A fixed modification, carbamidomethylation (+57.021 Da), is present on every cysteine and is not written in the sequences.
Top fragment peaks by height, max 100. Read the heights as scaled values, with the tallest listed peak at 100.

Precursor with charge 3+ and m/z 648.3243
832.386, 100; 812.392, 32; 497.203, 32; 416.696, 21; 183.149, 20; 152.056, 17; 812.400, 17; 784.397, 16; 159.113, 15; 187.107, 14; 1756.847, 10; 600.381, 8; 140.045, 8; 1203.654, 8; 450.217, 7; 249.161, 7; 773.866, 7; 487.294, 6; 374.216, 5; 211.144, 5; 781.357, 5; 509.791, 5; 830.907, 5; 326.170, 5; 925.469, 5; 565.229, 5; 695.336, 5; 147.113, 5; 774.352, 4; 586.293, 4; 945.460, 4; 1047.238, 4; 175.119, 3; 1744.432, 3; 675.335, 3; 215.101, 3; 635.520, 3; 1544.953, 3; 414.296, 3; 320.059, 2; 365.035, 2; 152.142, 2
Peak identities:
y1+: 147.113
y4+: 565.229
y7+: 832.386
y7++: 416.696
y8+: 945.460
y13++: 773.866
y15+: 1756.847
y15+++: 586.293
b2+: 187.107
a2+: 159.113
int(PI-CO): 183.149
int(PI): 211.144
int(DV): 215.101
int(PID): 326.170
int(PIDVYS): 675.335
Best hit: VSPIDVYSHIPGICEEK
Confidence in the match: strong
Precursor error: +0.2 ppm; Explained intensity: 50%; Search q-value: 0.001; Protein: Putative H/ACA ribonucleoprotein complex subunit 2-like protein (Y48A6B.3, Q9XXD4); Protein's organism: Caenorhabditis elegans; Measured neutral mass: 1941.951 Da; Cleavage: one end was not made by the enzyme

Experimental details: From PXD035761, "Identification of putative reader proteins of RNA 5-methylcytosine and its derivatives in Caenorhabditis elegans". The sample under study is from Caenorhabditis elegans. Whole-worm lysate pulldown with biotinylated modified RNA baits; TCEP reduction, iodoacetamide alkylation, Lys-C/trypsin digestion, C18 desalting; nano RP-LC (50 cm EASY-Spray C18, 4 h gradient) on Q Exactive, DDA top-15 HCD; MaxQuant, iBAQ. The sample: material: whole worm lysate, RNA bait pulldown; time: gravid adult; medium: NGM plates with E. coli HB101. Proteolysis: trypsin. Source instrument: Q Exactive. The peak lists were processed by MaxQuant, which moves fragments of known charge to their 1+ m/z.